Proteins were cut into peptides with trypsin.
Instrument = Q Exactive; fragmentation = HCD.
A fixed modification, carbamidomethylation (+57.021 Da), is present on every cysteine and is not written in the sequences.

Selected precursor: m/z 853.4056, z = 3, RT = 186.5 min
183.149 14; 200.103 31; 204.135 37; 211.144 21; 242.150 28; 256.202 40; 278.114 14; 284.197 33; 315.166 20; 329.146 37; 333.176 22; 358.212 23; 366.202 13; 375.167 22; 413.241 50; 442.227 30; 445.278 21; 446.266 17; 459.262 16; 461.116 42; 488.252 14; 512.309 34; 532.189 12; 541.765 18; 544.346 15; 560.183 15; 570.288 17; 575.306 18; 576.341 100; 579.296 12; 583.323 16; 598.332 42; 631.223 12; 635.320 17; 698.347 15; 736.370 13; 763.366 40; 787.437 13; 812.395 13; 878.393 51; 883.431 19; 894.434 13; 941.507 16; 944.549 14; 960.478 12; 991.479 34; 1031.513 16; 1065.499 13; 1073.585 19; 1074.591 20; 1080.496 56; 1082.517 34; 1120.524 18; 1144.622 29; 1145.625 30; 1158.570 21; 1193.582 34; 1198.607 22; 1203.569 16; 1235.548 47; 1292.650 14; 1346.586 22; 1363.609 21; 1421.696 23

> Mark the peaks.
y2 +GK 204.14
y3 +E 333.18
y4 +I 446.27
y5 +E 575.31
y7 +GM 763.37
y8 +D 878.39
y9 +L 991.48
y10 +E 1120.52
y11 +D 1235.55
y12 +Q 1363.61
b2 +AQ 200.10
b3 +E 329.15
b4 +I 442.23
b5 +Q 570.29
b6 +Q 698.35
b7 +N 812.40
b8 +A 883.43
b10 +QA 1082.52
y3-H2O 315.17
y12-NH3 1346.59
b10-NH3 1065.50

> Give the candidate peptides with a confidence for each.
#1 AQEIQQNAQALQDELDGMEIEGK (confident)

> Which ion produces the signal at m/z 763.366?
The signal at m/z 763.366 is annotated y7: the last 7 residues (GMEIEGK), charge 1+.